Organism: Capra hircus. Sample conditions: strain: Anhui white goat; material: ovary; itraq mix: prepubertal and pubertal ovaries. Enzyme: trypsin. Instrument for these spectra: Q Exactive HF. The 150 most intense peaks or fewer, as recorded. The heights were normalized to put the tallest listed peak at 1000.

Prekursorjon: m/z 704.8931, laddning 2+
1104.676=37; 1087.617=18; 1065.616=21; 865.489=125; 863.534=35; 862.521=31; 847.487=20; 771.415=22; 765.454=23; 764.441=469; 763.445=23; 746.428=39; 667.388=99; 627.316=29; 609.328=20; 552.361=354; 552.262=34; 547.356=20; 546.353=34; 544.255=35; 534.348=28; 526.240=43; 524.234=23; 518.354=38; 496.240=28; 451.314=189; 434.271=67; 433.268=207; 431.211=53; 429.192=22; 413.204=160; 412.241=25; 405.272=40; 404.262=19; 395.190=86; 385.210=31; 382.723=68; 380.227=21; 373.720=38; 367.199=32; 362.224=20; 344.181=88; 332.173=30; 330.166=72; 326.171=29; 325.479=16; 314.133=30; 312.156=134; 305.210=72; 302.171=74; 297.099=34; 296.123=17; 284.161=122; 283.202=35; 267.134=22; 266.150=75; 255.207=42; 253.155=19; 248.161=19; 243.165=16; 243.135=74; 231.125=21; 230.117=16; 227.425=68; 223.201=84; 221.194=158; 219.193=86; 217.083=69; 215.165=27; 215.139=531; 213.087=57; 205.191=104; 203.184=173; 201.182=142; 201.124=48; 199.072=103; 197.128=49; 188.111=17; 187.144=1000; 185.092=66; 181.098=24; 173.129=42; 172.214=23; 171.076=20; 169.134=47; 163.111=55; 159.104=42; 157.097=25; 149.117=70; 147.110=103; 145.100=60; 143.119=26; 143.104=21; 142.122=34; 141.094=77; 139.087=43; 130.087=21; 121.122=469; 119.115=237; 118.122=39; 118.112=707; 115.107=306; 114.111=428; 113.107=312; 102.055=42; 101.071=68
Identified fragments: 451.314 y1 +K(+304.21), 552.361 y2 +T, 667.388 y3 +D, 764.441 y4 +P, 865.489 y5 +T, 1065.616 y7 +SL, 215.139 b2 +TL, 344.181 b3 +E, 431.211 b4 +S, 534.348 y2-H2O, 746.428 y4-H2O, 847.487 y5-H2O, 197.128 b2-H2O, 326.171 b3-H2O, 413.204 b4-H2O, 187.144 a2, 173.129 int. SL-CO, 185.092 int. PD-CO, 199.072 int. ES-H2O, 201.124 int. SL, 213.087 int. PD, 217.083 int. ES, 284.161 int. SLT-H2O, 296.123 int. TPD-H2O, 302.171 int. SLT, 312.156 int. LES-H2O, 314.133 int. TPD, 330.166 int. LES, 102.055 imm. E, 305.210 cleaved tag, 113.107 reporter, 114.111 reporter, 115.107 reporter, 118.112 reporter, 118.122 reporter, 119.115 reporter, 121.122 reporter
Suggested sequence: TLESLTPDTK(+304.21)
Reliability: 0.99
Modifications: an iTRAQ 8-plex tag on K10; Calculated monoisotopic mass: 1407.7764 Da; Precursor error: -3.4 ppm; Matched intensity: 68%; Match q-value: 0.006; Protein: Collagen type XII alpha 1 chain (COL12A1, A0A452F8J7); Protein positions: 775-784; Neutral mass: 1407.772 Da; Residues the ladder does not order: T1-L2